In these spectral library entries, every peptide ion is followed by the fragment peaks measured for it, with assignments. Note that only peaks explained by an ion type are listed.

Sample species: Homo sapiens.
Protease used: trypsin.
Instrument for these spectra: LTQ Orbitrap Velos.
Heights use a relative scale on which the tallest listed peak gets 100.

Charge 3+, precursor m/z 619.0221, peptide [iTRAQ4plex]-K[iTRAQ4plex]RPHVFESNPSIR
(110.071, 61.7%) imm H
(145.108, 25.5%) whole tag
(175.120, 60.2%) y_1
(235.120, 13.2%) internal PH
(287.208, 9.3%) b_2++
(395.751, 40.2%) b_4-NH3++
(404.265, 28.7%) b_4++
(453.799, 18.9%) b_5++
(455.263, 8.8%) y_4-NH3
(472.289, 25.9%) y_4
(527.335, 16.1%) b_6++
(573.406, 9.4%) b_2
(586.334, 9.1%) y_5
(591.856, 24.8%) b_7++
(613.022, 18.2%) precursor-H2O+++
(613.352, 71.5%) precursor-NH3+++
(626.366, 9.1%) b_8-H2O++
(673.366, 36.0%) y_6
(683.883, 21.1%) b_9-NH3++
(692.394, 100.0%) b_9++
(719.882, 13.9%) y_12++
(775.432, 36.5%) b_11-H2O++
(802.403, 23.5%) y_7
(949.476, 42.8%) y_8
(1048.544, 15.7%) y_9
(1282.658, 11.9%) y_11
Reliability: very high

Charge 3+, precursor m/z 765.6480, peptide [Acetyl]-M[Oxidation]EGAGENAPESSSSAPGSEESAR
(155.081, 4.8%) internal PG
(158.092, 3.3%) y_1-NH3
(162.059, 5.7%) a_1
(175.119, 12.5%) y_1
(187.072, 5.2%) internal EG
(190.053, 73.5%) b_1
(199.109, 4.8%) internal PE-CO
(227.103, 17.5%) internal PE
(240.097, 3.3%) internal EGA-H2O
(255.097, 5.4%) b_2-CH4SO
(258.109, 4.5%) internal EGA
(296.121, 5.9%) internal PES-H2O
(301.112, 3.7%) internal GEN
(314.136, 8.6%) internal PES
(315.132, 4.7%) internal ENA
(319.095, 9.5%) b_2
(333.187, 8.1%) y_3
(371.157, 2.9%) internal PGSE
(372.151, 5.5%) internal AGEN
(376.117, 34.1%) b_3
(383.154, 5.1%) b_4-CH4SO
(407.689, 5.5%) y_8-H2O++
(416.693, 31.4%) y_8++
(444.222, 10.3%) y_4-H2O
(447.154, 13.0%) b_4
(462.230, 7.2%) y_4
(504.177, 4.1%) b_5
(591.271, 3.3%) y_5
(678.302, 6.9%) y_6
(735.329, 17.7%) y_7
(754.301, 5.6%) b_8-CH4SO
(800.290, 4.4%) b_8-H2O
(818.298, 18.9%) b_8
(832.380, 100.0%) y_8
(903.419, 8.0%) y_9
(990.447, 10.1%) y_10
Reliability: very high

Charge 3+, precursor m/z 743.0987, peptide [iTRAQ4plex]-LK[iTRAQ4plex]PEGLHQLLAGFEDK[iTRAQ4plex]
(101.071, 2.3%) imm Q
(110.071, 35.2%) imm H
(120.081, 12.2%) imm F
(145.107, 8.0%) whole tag
(214.155, 2.8%) internal QL-CO
(242.150, 2.9%) internal QL
(266.125, 8.2%) internal HQ
(291.215, 49.8%) y_1
(379.210, 2.3%) internal LHQ
(406.242, 14.5%) y_2
(463.799, 8.4%) b_6++
(502.395, 2.3%) a_2
(517.279, 4.1%) y_3-H2O
(523.324, 2.7%) b_7-H2O++
(530.390, 17.9%) b_2
(532.329, 44.0%) b_7++
(535.284, 8.8%) y_3
(587.354, 4.2%) b_8-H2O++
(596.358, 100.0%) b_8++
(643.896, 2.4%) b_9-H2O++
(644.391, 3.5%) b_9-NH3++
(652.900, 35.1%) b_9++
(662.325, 3.7%) internal PEGLHQ
(682.350, 8.3%) y_4
(709.442, 7.7%) b_10++
(739.374, 31.6%) y_5
(744.963, 3.0%) b_11++
(756.486, 6.0%) b_4
(810.411, 33.0%) y_6
(813.507, 8.4%) b_5
(898.596, 6.9%) a_6
(923.494, 14.6%) y_7
(926.591, 18.2%) b_6
(1036.575, 6.7%) y_8
(1063.649, 5.2%) b_7
(1147.616, 2.4%) y_9-NH3
Reliability: very high

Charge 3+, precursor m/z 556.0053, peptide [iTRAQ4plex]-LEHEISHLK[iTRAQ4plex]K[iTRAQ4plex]
(110.071, 83.6%) imm H
(145.108, 72.9%) whole tag
(230.200, 15.8%) a_1
(249.099, 18.4%) internal EH-H2O
(258.194, 25.7%) b_1
(267.110, 40.0%) internal EH
(282.211, 27.1%) y_2++
(291.216, 83.6%) y_1
(327.174, 17.4%) b_4++
(338.753, 31.4%) y_3++
(380.195, 13.0%) internal HEI
(387.238, 20.4%) b_2
(396.153, 14.7%) internal EHE
(407.282, 48.2%) y_4++
(450.799, 56.6%) y_5++
(496.307, 15.0%) a_3
(507.342, 47.6%) y_6++
(509.236, 21.7%) internal EHEI
(524.296, 32.3%) b_3
(550.004, 29.7%) precursor-H2O+++
(562.857, 18.7%) y_7-H2O++
(563.413, 89.1%) y_2
(571.863, 45.0%) y_7++
(640.394, 100.0%) y_8++
(653.340, 64.1%) b_4
(676.499, 58.6%) y_3
(688.408, 15.3%) b_9++
(695.909, 34.4%) y_9-H2O++
(704.914, 52.4%) y_9++
(766.426, 21.7%) b_5
(813.559, 26.0%) y_4
(835.446, 20.8%) b_6-H2O
(900.590, 40.1%) y_5
Reliability: very high

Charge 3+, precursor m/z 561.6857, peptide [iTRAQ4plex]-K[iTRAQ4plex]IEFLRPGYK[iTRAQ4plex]
(120.081, 6.2%) imm F
(273.207, 3.9%) y_1-H2O
(291.217, 32.4%) y_1
(304.682, 17.2%) y_4++
(330.223, 15.0%) b_3++
(374.219, 6.8%) y_5-NH3++
(403.758, 17.0%) b_4++
(417.307, 6.9%) b_1
(454.282, 9.1%) y_2
(460.301, 5.8%) b_5++
(511.303, 15.7%) y_3
(512.810, 40.5%) y_7++
(529.838, 26.8%) b_6-NH3++
(538.351, 32.1%) b_6++
(555.680, 4.3%) precursor-H2O+++
(556.012, 12.9%) precursor-NH3+++
(577.332, 11.5%) y_8++
(608.357, 100.0%) y_4
(633.875, 34.7%) y_9++
(659.441, 15.2%) b_3
(747.433, 8.2%) y_5-NH3
(764.462, 3.7%) y_5
(806.509, 9.3%) b_4
(919.602, 6.7%) b_5
(1266.745, 3.9%) y_9
Reliability: high

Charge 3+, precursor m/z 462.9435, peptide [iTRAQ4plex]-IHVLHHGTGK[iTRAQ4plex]
(110.071, 81.9%) imm H
(145.108, 13.0%) whole tag
(167.093, 2.0%) internal HG-CO
(195.088, 15.8%) internal HG
(209.140, 6.8%) internal HV-CO
(223.155, 3.0%) internal LH-CO
(230.198, 2.6%) a_1
(237.135, 8.8%) internal HV
(247.131, 3.4%) internal HH-CO
(251.150, 9.4%) internal LH
(258.194, 3.6%) b_1
(275.125, 5.0%) internal HH
(291.215, 10.9%) y_1
(313.181, 15.5%) y_5-H2O++
(322.186, 31.8%) y_5++
(348.236, 16.7%) y_2
(350.218, 9.8%) internal HVL
(381.711, 1.9%) y_6-H2O++
(390.716, 6.9%) y_6++
(395.252, 22.5%) b_2
(431.274, 5.0%) y_3-H2O
(441.265, 2.1%) b_6++
(447.254, 2.8%) y_7++
(449.285, 25.4%) y_3
(456.942, 5.8%) precursor-H2O+++
(466.326, 5.5%) a_3
(487.279, 3.2%) internal HVLH
(488.295, 17.5%) y_4-H2O
(494.321, 43.5%) b_3
(496.792, 4.3%) y_8++
(506.306, 100.0%) y_4
(556.317, 2.6%) y_9-H2O++
(565.321, 11.3%) y_9++
(579.410, 3.6%) a_4
(607.406, 36.0%) b_4
(625.354, 3.8%) y_5-H2O
(643.365, 26.5%) y_5
(716.469, 8.2%) a_5
(744.465, 9.1%) b_5
(780.423, 6.1%) y_6
(893.509, 4.0%) y_7
Reliability: very high